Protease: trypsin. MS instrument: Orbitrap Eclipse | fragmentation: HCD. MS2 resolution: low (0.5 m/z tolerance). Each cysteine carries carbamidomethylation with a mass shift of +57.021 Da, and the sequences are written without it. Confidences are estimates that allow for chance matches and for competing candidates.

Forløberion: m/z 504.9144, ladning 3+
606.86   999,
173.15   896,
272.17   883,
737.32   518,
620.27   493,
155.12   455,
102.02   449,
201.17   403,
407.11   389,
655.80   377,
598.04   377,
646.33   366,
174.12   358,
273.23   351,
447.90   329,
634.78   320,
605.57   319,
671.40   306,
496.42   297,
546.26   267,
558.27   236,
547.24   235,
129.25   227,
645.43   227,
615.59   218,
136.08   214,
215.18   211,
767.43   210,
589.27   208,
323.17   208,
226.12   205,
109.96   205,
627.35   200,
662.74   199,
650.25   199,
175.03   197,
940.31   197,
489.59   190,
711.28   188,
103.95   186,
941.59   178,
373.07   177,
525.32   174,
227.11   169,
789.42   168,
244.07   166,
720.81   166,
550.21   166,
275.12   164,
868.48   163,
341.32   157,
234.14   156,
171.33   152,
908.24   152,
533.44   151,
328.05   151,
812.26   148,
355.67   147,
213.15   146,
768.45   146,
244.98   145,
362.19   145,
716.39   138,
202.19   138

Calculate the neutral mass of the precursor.
Taking the proton mass 1.00728 off the m/z and then multiplying by 3 gives 1511.721 Da.

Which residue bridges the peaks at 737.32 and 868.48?
With a residue mass of 131.04, methionine (M) matches the gap of 131.16.

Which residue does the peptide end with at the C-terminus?
Lysine, symbol K.

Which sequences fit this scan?
HHASLVMSQDPYK - confident

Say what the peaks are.
immonium M at 103.95; immonium H at 109.96; immonium Y at 136.08; b2 at 275.12; b6++ at 323.17; b3-H2O at 328.05; y3 at 407.11; b9++ at 496.42; b5 at 546.26; y11++ at 620.27; b6-H2O at 627.35; b6 at 645.43; y5 at 650.25; y6 at 737.32; y7 at 868.48

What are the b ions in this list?
b2, b5, b6 and b9.

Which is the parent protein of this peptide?
Guanine nucleotide-binding protein subunit alpha-15 (GNA15, P30679), residues 111 to 123.